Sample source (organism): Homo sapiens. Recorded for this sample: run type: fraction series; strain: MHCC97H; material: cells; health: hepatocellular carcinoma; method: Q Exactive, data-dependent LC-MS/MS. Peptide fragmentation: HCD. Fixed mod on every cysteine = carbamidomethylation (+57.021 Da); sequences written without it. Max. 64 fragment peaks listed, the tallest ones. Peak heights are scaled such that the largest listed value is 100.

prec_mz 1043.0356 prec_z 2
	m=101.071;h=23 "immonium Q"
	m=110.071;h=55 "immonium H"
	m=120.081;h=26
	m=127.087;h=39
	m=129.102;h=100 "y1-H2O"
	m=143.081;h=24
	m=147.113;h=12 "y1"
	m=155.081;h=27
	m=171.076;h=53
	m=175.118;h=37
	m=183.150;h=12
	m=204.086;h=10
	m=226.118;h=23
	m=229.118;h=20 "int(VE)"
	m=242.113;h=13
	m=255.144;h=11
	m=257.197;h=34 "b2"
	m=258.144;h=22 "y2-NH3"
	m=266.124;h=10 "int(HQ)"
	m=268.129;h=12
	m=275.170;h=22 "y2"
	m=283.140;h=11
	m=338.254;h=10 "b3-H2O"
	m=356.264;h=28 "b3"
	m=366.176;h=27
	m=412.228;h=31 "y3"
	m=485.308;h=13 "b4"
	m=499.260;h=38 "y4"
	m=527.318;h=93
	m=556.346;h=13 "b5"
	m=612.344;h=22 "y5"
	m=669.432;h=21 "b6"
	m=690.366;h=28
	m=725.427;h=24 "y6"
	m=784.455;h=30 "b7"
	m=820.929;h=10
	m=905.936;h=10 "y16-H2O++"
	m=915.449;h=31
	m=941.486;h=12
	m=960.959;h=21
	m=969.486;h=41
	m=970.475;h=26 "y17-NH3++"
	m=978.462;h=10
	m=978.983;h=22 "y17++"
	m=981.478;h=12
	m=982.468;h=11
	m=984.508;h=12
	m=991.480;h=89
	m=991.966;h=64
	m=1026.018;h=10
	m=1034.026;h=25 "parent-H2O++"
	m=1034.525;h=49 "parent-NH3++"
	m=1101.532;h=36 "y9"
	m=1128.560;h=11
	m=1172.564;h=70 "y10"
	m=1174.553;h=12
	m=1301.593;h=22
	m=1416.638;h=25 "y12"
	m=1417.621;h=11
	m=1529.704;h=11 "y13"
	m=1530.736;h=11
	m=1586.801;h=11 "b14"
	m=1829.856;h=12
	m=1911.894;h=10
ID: KKVEALDEACTDLLSHQK
ID confidence: very strong, 99%
Modified residues: only the fixed ones; Molecular formula: C88H149N25O31S; Precursor mass error: -0.3 ppm; Share of listed intensity explained: 49%; Source protein: Phosphorylase b kinase regulatory subunit alpha, skeletal muscle isoform (PHKA1, P46020); Location: 835-852; Protein's organism: Homo sapiens; Residues whose order the peaks leave open: C10-D12